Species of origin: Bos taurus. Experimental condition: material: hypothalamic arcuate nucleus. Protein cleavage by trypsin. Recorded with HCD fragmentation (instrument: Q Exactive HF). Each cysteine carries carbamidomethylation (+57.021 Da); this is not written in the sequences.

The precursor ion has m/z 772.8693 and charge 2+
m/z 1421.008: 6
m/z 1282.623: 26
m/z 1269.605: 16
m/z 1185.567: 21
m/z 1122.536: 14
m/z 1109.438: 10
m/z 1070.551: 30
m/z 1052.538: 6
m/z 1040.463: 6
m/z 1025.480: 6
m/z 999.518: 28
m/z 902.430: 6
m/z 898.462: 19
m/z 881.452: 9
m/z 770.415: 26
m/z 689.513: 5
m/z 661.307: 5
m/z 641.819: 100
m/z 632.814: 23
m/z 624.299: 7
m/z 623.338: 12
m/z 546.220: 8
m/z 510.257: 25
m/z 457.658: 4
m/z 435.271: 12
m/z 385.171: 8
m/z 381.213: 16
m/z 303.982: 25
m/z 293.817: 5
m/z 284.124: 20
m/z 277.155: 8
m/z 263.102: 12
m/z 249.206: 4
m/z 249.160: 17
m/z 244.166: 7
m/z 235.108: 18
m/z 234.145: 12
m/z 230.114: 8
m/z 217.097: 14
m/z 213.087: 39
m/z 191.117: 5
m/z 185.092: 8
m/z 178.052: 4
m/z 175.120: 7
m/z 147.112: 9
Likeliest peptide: FDPDATQFIEFSK 0.99
Mods: none | Formula: C72H101N15O23 | Intensity explained: 71%
Peak identities:
m/z 641.819: y11++
m/z 213.087: int(DP)
m/z 1070.551: y9
m/z 999.518: y8
m/z 1282.623: y11
m/z 770.415: y6
m/z 510.257: y4
m/z 632.814: y11-H2O++
m/z 1185.567: y10
m/z 284.124: int(PDA)
m/z 898.462: y7
m/z 235.108: a2
m/z 381.213: y3
m/z 623.338: y5
m/z 234.145: y2
m/z 263.102: b2
m/z 147.112: y1
m/z 881.452: y7-NH3
m/z 385.171: int(PDAT)
m/z 546.220: b5
m/z 230.114: int(TQ)
m/z 185.092: int(DP-CO)
m/z 1052.538: y9-H2O